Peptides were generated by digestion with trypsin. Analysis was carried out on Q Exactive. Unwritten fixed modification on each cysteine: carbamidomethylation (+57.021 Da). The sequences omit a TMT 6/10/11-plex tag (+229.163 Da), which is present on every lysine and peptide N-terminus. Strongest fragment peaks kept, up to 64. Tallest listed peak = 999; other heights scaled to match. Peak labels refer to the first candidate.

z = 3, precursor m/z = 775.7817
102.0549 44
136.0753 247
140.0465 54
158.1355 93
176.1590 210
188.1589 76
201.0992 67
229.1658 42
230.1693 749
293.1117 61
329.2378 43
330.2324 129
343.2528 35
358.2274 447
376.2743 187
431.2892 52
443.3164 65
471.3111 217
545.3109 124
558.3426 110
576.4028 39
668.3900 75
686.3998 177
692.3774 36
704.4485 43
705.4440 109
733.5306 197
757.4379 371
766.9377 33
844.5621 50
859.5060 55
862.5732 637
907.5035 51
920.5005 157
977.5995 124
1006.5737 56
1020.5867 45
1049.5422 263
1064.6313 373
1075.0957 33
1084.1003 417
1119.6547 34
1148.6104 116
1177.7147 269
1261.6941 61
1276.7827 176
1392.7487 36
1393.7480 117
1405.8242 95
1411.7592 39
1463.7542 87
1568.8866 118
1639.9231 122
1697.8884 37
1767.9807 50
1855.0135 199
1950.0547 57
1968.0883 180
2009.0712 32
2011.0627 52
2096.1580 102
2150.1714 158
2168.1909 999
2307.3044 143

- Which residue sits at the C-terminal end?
  Lysine (K)

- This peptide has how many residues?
  Peptide length = 14 residues.

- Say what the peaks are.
  230.1693 -> cleaved tag | 862.5732 -> y3 | 358.2274 -> b1 | 1064.6313 -> y5 | 757.4379 -> b5 | 1177.7147 -> y6 | 1049.5422 -> b7 | 136.0753 -> Imm-Y | 471.3111 -> b2 | 1855.0135 -> y12 | 733.5306 -> y2 | 376.2743 -> y1 | 1968.0883 -> y13 | 686.3998 -> b4 | 1276.7827 -> y7 | 920.5005 -> b6 | 330.2324 -> a1 | 977.5995 -> y4 | 1639.9231 -> y10 | 1568.8866 -> y9 | 1148.6104 -> b8 | 558.3426 -> b3 | 1405.8242 -> y8 | 1463.7542 -> b11 | 668.3900 -> b4-H2O | 443.3164 -> a2 | 1261.6941 -> b9 | 293.1117 -> YE internal | 1950.0547 -> b13 | 844.5621 -> y3-H2O | 1767.9807 -> y11 | 102.0549 -> Imm-E

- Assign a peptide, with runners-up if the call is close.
  QISQAYEVLSDEKK 99%

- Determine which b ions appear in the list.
  b1, b2, b3, b4, b5, b6, b7, b8, b9, b11 and b13.